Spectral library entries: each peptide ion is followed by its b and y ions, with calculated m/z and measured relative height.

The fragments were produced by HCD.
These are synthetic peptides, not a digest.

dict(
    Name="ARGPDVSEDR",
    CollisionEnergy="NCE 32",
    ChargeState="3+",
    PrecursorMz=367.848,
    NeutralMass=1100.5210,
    ions=[
    (506.2205,62,"y4"),
    (497.2467,100,"b5"),
    (419.1885,26,"y3"),
    (290.1459,25,"y2"),
    (285.1670,14,"b3"),
    (228.1455,5,"b2"),
    (175.1190,83,"y1")
]
)

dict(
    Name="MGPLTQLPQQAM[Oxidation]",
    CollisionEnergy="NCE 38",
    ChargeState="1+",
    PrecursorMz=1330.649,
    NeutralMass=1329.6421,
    ions=[
    (741.3964,5,"b7"),
    (703.3444,7,"y6"),
    (628.3123,13,"b6"),
    (590.2603,100,"y5"),
    (500.2537,19,"b5"),
    (493.2075,10,"y4"),
    (399.2061,19,"b4"),
    (365.1489,42,"y3"),
    (286.1220,92,"b3"),
    (237.0903,49,"y2"),
    (189.0692,8,"b2"),
    (166.0532,100,"y1")
]
)

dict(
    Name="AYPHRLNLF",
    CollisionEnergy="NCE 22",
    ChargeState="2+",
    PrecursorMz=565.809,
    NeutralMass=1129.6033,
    ions=[
    (896.5101,23,"y7"),
    (852.4475,1,"b7"),
    (799.4573,3,"y6"),
    (738.4045,1,"b6"),
    (662.3984,2,"y5"),
    (625.3205,1,"b5"),
    (530.2903,4,"y8(2+)"),
    (506.2973,1,"y4"),
    (483.2694,10,"b8(2+)"),
    (448.7587,100,"y7(2+)"),
    (426.7274,3,"b7(2+)"),
    (393.2133,1,"y3"),
    (332.1605,1,"b3"),
    (279.1703,1,"y2"),
    (235.1077,6,"b2"),
    (166.0863,3,"y1")
]
)

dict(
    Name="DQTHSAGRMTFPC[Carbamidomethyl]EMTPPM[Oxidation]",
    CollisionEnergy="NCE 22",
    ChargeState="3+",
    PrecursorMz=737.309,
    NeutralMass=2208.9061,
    ions=[
    (1232.5477,21,"b11"),
    (974.4109,3,"b17(2+)"),
    (925.8846,61,"b16(2+)"),
    (875.3607,24,"b15(2+)"),
    (809.8405,18,"b14(2+)"),
    (745.3192,5,"b13(2+)"),
    (616.7775,6,"b11(2+)"),
    (569.2314,3,"b5"),
    (461.2065,5,"y4"),
    (360.1588,100,"y3"),
    (263.1060,32,"y2"),
    (244.0928,4,"b2"),
    (166.0532,4,"y1")
]
)

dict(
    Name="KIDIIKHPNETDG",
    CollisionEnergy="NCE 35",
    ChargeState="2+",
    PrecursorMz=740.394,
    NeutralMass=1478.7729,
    ions=[
    (1351.6852,10,"y12"),
    (1238.6012,42,"y11"),
    (1123.5742,13,"y10"),
    (1059.6310,2,"b9"),
    (1010.4902,28,"y9"),
    (897.4061,31,"y8"),
    (848.5353,15,"b7"),
    (769.3111,47,"y7"),
    (711.4763,15,"b6"),
    (702.8777,12,"b12(2+)"),
    (645.3643,9,"b11(2+)"),
    (632.2522,100,"y6"),
    (619.8042,7,"y11(2+)"),
    (594.8404,10,"b10(2+)"),
    (583.3813,24,"b5"),
    (535.1995,7,"y5"),
    (530.3191,9,"b9(2+)"),
    (470.2973,32,"b4"),
    (421.1565,5,"y4"),
    (357.2133,42,"b3"),
    (292.1139,8,"y3"),
    (242.1863,29,"b2"),
    (191.0663,12,"y2")
]
)

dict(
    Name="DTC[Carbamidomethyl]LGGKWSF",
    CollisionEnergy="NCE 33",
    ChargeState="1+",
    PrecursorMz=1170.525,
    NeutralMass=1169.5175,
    ions=[
    (1055.4979,8,"y9"),
    (1005.4459,21,"b9"),
    (918.4138,63,"b8"),
    (794.4196,10,"y7"),
    (732.3345,15,"b7"),
    (681.3355,30,"y6"),
    (624.3140,20,"y5"),
    (604.2396,31,"b6"),
    (567.2925,31,"y4"),
    (547.2181,23,"b5"),
    (490.1966,21,"b4"),
    (439.1976,12,"y3"),
    (377.1125,100,"b3"),
    (217.0819,8,"b2"),
    (166.0863,5,"y1")
]
)

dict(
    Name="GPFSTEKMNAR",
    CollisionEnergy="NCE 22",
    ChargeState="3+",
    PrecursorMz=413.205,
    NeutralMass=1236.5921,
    ions=[
    (849.4247,1,"y7"),
    (748.3770,2,"y6"),
    (747.3672,1,"b7"),
    (619.3344,2,"y5"),
    (590.7926,2,"y10(2+)"),
    (542.2662,100,"y9(2+)"),
    (491.2395,6,"y4"),
    (468.7320,51,"y8(2+)"),
    (425.2160,13,"y7(2+)"),
    (389.1819,2,"b4"),
    (374.6922,2,"y6(2+)"),
    (360.1990,3,"y3"),
    (310.1709,2,"y5(2+)"),
    (302.1499,5,"b3"),
    (246.1561,1,"y2"),
    (246.1234,1,"y4(2+)"),
    (175.1190,1,"y1"),
    (155.0815,17,"b2")
]
)

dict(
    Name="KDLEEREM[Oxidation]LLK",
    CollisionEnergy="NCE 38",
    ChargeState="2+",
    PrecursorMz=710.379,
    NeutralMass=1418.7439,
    ions=[
    (1291.6562,17,"y10"),
    (1273.6456,10,"b10"),
    (1176.6293,11,"y9"),
    (1160.5616,12,"b9"),
    (1063.5452,10,"y8"),
    (1047.4775,15,"b8"),
    (934.5026,8,"y7"),
    (900.4421,16,"b7"),
    (805.4600,5,"y6"),
    (771.3995,13,"b6"),
    (646.3317,5,"y10(2+)"),
    (637.3265,6,"b10(2+)"),
    (615.2985,9,"b5"),
    (588.8183,15,"y9(2+)"),
    (580.7844,25,"b9(2+)"),
    (524.2424,55,"b8(2+)"),
    (520.3163,4,"y4"),
    (486.2558,7,"b4"),
    (467.7549,2,"y7(2+)"),
    (450.7247,14,"b7(2+)"),
    (386.2034,2,"b6(2+)"),
    (373.2809,11,"y3"),
    (357.2133,15,"b3"),
    (260.1969,49,"y2"),
    (244.1292,36,"b2"),
    (147.1128,100,"y1")
]
)

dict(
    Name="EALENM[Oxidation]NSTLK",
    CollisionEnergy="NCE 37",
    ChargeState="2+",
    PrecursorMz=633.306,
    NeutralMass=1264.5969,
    ions=[
    (1065.5245,9,"y9"),
    (952.4404,41,"y8"),
    (823.3978,63,"y7"),
    (709.3549,24,"y6"),
    (562.3195,42,"y5"),
    (448.2766,30,"y4"),
    (412.2025,5,"y7(2+)"),
    (361.2445,29,"y3"),
    (314.1711,14,"b3"),
    (260.1969,28,"y2"),
    (201.0870,100,"b2"),
    (147.1128,47,"y1")
]
)

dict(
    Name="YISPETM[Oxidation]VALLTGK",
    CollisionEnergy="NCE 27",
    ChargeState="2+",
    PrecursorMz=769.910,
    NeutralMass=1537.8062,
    ions=[
    (1335.6865,2,"b12"),
    (1262.6660,47,"y12"),
    (1175.6340,43,"y11"),
    (1078.5813,6,"y10"),
    (949.5387,9,"y9"),
    (848.4910,4,"y8"),
    (701.4556,4,"y7"),
    (631.8367,87,"y12(2+)"),
    (602.3872,6,"y6"),
    (588.3207,100,"y11(2+)"),
    (531.3501,4,"y5"),
    (418.2660,7,"y4"),
    (364.1867,21,"b3"),
    (305.1819,13,"y3"),
    (277.1547,33,"b2"),
    (204.1343,6,"y2"),
    (147.1128,5,"y1")
]
)

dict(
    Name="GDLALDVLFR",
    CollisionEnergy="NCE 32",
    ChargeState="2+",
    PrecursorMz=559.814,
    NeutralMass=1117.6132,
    ions=[
    (946.5720,5,"y8"),
    (833.4880,70,"y7"),
    (797.4404,1,"b8"),
    (762.4509,100,"y6"),
    (684.3563,1,"b7"),
    (649.3668,80,"y5"),
    (585.2878,1,"b6"),
    (534.3398,36,"y4"),
    (473.7896,1,"y8(2+)"),
    (470.2609,4,"b5"),
    (435.2714,16,"y3"),
    (417.2476,1,"y7(2+)"),
    (381.7291,1,"y6(2+)"),
    (357.1768,24,"b4"),
    (322.1874,13,"y2"),
    (286.1397,54,"b3"),
    (175.1190,10,"y1"),
    (173.0557,5,"b2")
]
)

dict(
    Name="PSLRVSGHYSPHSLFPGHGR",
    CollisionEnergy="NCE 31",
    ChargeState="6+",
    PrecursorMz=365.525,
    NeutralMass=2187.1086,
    ions=[
    (870.4581,7,"y8"),
    (834.4581,3,"b8"),
    (783.4260,4,"y7"),
    (703.3522,4,"b13(2+)"),
    (697.3992,11,"b7"),
    (670.3420,17,"y6"),
    (659.8362,4,"b12(2+)"),
    (591.3067,5,"b11(2+)"),
    (542.7803,23,"b10(2+)"),
    (523.2736,100,"y5"),
    (504.2621,8,"y9(2+)"),
    (499.2643,7,"b9(2+)"),
    (469.2372,15,"b13(3+)"),
    (440.2266,16,"b12(3+)"),
    (435.7327,4,"y8(2+)"),
    (426.2208,57,"y4"),
    (417.7327,25,"b8(2+)"),
    (394.5403,3,"b11(3+)"),
    (392.2166,4,"y7(2+)"),
    (369.1993,52,"y3"),
    (368.8614,5,"y10(3+)"),
    (362.1893,8,"b10(3+)"),
    (349.2032,5,"b7(2+)"),
    (336.5105,5,"y9(3+)"),
    (335.6746,20,"y6(2+)"),
    (278.8242,3,"b8(3+)"),
    (262.1404,75,"y5(2+)"),
    (232.1404,61,"y2"),
    (227.6423,3,"b4(2+)"),
    (213.6140,4,"y4(2+)"),
    (185.1033,35,"y3(2+)"),
    (175.1190,19,"y1")
]
)

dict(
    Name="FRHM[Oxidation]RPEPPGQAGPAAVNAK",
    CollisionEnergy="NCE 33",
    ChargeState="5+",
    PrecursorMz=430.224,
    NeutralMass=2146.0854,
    ions=[
    (739.3595,37,"b13(2+)"),
    (675.3302,51,"b11(2+)"),
    (670.3882,19,"y7"),
    (611.3009,100,"b10(2+)"),
    (573.3355,31,"y6"),
    (549.2720,17,"b15(3+)"),
    (534.2638,71,"b8(2+)"),
    (502.2984,33,"y5"),
    (492.2671,14,"y11(2+)"),
    (485.7374,62,"b7(2+)"),
    (431.2613,29,"y4"),
    (421.2161,36,"b6(2+)"),
    (407.8697,17,"b10(3+)"),
    (356.5116,44,"b8(3+)"),
    (335.6978,33,"y7(2+)"),
    (332.1928,27,"y3"),
    (324.1607,14,"b7(3+)"),
    (218.1499,13,"y2"),
    (216.1343,9,"y4(2+)"),
    (147.1128,54,"y1")
]
)

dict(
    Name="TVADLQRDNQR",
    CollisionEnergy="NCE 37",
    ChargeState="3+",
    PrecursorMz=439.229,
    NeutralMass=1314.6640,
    ions=[
    (607.8154,13,"y10(2+)"),
    (558.2812,100,"y9(2+)"),
    (532.2474,16,"y4"),
    (522.7627,18,"y8(2+)"),
    (465.2492,92,"y7(2+)"),
    (417.2205,34,"y3"),
    (408.7072,4,"y6(2+)"),
    (344.6779,1,"y5(2+)"),
    (303.1775,5,"y2"),
    (201.1234,29,"b2"),
    (175.1190,30,"y1")
]
)